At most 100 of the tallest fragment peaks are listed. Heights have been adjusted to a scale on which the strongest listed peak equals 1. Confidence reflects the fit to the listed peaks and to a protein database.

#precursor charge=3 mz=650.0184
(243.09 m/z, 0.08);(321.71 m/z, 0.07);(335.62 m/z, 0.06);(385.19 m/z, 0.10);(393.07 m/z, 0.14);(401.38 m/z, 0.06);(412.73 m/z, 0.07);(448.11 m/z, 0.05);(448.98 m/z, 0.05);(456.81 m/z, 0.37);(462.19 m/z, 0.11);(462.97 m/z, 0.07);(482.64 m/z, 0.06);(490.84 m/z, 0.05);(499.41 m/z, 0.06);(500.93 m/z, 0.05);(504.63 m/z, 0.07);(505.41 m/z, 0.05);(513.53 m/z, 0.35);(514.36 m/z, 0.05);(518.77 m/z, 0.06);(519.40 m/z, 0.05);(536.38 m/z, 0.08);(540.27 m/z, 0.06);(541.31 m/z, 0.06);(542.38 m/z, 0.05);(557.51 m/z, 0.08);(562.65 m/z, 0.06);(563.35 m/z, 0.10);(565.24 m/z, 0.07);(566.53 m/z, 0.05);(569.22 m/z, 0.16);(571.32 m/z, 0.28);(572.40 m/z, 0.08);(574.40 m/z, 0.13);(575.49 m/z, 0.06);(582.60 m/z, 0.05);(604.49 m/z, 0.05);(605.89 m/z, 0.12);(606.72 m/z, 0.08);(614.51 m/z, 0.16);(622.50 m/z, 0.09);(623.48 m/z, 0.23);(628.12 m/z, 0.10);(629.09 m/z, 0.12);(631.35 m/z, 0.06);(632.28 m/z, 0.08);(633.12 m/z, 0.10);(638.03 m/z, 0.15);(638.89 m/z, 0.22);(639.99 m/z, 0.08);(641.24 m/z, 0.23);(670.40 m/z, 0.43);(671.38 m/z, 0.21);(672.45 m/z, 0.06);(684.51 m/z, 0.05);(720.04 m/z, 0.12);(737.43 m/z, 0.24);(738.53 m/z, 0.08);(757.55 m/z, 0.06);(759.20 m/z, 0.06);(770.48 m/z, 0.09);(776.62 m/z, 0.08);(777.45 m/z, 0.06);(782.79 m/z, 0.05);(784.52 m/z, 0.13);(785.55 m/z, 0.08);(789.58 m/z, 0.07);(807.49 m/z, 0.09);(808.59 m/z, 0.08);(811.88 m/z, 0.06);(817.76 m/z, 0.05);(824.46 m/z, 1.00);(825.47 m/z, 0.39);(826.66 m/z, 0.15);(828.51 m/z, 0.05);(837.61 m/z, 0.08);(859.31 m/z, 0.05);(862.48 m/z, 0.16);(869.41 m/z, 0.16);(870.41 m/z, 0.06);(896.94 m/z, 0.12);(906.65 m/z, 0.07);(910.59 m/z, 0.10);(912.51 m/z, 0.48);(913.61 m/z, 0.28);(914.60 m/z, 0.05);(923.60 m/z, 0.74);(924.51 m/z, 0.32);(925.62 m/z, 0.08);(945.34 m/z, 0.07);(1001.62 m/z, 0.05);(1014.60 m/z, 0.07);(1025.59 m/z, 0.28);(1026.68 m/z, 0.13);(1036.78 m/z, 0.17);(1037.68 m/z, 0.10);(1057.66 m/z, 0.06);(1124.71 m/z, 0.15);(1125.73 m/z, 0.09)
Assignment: RVEWVNQLVSNSFNKK (near certain)
Mass error: +0.4 ppm
Intensity explained: 52%
Backbone bonds with an ion: 11 of 15
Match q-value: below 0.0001
From protein: Hydrolase (NWMN_1210, A0A0H3KG67)
Species: Staphylococcus aureus
Precursor neutral mass: 1947.033 Da
Stretches of unproven order: R1-E3, F13-N14
Identified fragments: 536.38 y4, 623.48 y5, 737.43 y6, 824.46 y7, 412.73 y7²⁺, 923.60 y8, 462.19 y8²⁺, 385.19 b3, 571.32 b4, 670.40 b5, 784.52 b6, 912.51 b7, 456.81 b7²⁺, 1025.59 b8, 513.53 b8²⁺, 1124.71 b9, 837.61 b14²⁺, 572.40 b4+i, 671.38 b5+i, 738.53 y6+i, 785.55 b6+i, 825.47 y7+i, 913.61 b7+i, 924.51 y8+i, 1026.68 b8+i, 1125.73 b9+i

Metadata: The specimen is from Staphylococcus aureus subsp. aureus str. Newman. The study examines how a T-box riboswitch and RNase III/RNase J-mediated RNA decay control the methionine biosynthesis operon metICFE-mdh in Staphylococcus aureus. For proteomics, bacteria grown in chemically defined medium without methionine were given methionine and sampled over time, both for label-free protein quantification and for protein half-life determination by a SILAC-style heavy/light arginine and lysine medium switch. Conditions of this sample: strain: Newman; material: cells; medium: chemically defined medium without methionine; treatment: methionine addition after methionine deprivation; dose: 10 mM methionine; time: 240 min after methionine addition; method: Orbitrap Elite, label-free. Digestion protease: trypsin. The fragments were produced by CID. Low-resolution MS/MS; allow 0.5 m/z on fragment masses.